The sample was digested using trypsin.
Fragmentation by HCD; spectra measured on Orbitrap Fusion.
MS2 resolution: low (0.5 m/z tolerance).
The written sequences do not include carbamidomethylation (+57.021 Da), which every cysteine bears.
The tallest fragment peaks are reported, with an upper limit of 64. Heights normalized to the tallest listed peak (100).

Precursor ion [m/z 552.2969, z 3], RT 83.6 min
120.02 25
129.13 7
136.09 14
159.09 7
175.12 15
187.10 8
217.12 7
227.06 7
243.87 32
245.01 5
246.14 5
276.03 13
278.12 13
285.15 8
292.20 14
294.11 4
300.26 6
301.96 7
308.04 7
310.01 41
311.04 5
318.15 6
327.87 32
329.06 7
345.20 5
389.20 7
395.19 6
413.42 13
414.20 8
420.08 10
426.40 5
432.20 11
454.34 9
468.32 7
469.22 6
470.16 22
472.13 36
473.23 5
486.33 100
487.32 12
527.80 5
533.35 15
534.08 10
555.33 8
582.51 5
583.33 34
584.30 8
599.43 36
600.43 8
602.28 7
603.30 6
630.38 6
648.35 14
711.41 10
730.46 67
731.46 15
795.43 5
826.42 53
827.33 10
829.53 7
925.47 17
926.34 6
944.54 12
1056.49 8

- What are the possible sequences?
  1. HFQGIQDVMLPTLR | confident, 99%

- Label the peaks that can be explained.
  {"Imm-F": 120.02, "y1": 175.12, "y4²⁺": 243.87, "b2": 285.15, "b5²⁺": 292.20, "y5²⁺": 300.26, "y3": 389.20, "b3-H2O": 395.19, "b8-H2O²⁺": 454.34, "y4-H2O": 468.32, "b4": 470.16, "y4": 486.33, "y4+i": 487.32, "y9-H2O²⁺": 527.80, "a5": 555.33, "b5": 583.33, "b5+i": 584.30, "y5": 599.43, "y5+i": 600.43, "b6": 711.41, "y6": 730.46, "y6+i": 731.46, "b7": 826.42, "b7+i": 827.33, "y7": 829.53, "b8": 925.47, "b8+i": 926.34, "y8": 944.54, "b9": 1056.49}

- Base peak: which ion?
  m/z 486.33 = y4; the last 4 residues (PTLR), charge 1+.

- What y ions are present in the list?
  y1, y3, y4, y5, y6, y7 and y8.